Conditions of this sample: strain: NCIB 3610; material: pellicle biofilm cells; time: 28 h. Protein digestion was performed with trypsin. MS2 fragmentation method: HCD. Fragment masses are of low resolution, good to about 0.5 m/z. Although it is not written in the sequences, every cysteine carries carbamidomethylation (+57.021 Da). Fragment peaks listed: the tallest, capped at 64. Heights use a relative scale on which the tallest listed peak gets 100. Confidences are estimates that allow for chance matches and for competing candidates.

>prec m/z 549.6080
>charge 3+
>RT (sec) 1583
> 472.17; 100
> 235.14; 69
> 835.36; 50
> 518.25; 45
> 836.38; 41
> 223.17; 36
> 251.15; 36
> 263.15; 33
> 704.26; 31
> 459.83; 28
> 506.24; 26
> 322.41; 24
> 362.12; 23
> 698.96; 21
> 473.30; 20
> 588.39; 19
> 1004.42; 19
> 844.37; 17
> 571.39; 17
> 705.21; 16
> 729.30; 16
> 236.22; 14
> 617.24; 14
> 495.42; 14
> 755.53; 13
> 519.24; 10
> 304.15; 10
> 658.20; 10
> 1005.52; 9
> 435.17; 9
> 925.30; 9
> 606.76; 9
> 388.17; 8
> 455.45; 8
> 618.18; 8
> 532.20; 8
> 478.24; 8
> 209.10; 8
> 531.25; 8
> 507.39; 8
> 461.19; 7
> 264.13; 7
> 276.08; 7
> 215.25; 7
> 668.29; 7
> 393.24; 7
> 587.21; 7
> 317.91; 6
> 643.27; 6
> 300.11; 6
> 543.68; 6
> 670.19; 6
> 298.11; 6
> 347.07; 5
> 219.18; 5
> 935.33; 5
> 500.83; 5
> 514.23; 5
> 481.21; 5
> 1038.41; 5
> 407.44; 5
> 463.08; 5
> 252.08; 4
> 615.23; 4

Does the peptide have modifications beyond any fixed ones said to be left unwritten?
Modifications to report: none.

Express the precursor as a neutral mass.
1645.802 Da [(m/z − 1.00728) × 3].

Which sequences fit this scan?
HLAIAHCDAADPISR (99%)

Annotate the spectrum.
223.17 → a_2
251.15 → b_2
304.15 → b_3-18
322.41 → b_6^2
393.24 → b_7-18^2
435.17 → b_4
459.83 → b_8^2
472.17 → y_4
473.30 → y_4 iso1
478.24 → a_5
495.42 → b_9^2
506.24 → b_5
507.39 → b_5 iso1
571.39 → y_10^2
587.21 → y_5
588.39 → b_11^2
606.76 → y_11^2
643.27 → b_6
658.20 → y_6
698.96 → y_13^2
729.30 → y_7
755.53 → y_14^2
844.37 → y_8
1004.42 → y_9
1005.52 → y_9 iso1

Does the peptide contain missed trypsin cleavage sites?
The peptide contains none.

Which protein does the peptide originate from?
Uncharacterized protein YeaD (yeaD, P94475), residues 304 to 318.

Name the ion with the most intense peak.
Peak m/z 472.17 -> y_4: the last 4 residues (PISR), charge 1+.

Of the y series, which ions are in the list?
y4, y5, y6, y7, y8, y9, y10, y11, y13 and y14.